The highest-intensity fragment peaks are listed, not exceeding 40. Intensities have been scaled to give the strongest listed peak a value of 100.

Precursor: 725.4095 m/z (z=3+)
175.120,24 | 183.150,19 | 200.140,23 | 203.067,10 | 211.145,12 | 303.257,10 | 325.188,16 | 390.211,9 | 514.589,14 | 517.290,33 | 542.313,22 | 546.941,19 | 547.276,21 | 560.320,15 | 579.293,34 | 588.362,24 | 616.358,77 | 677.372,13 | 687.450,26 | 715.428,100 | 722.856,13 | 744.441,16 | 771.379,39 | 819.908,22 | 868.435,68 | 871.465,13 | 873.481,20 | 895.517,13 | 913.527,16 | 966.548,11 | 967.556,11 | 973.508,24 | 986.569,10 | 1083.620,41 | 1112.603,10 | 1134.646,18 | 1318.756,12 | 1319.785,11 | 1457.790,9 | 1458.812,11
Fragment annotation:
ion	m/z
y1	175.120
y3	390.211
y9²⁺	542.313
y5	560.320
b6	677.372
y6	744.441
y7	873.481
y8	986.569
y9	1083.620
Rank 1: IQHAVQLATEPLEK[Propionyl]AVQSR, 40%
Precursor neutral mass: 2173.207 Da

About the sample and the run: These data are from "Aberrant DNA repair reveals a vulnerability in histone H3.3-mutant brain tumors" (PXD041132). Source organism: Homo sapiens. The sample: strain: U2OS; material: cells (histone gel bands from total extract). The enzyme used for digestion was trypsin. Acquisition: HCD on Q Exactive HF.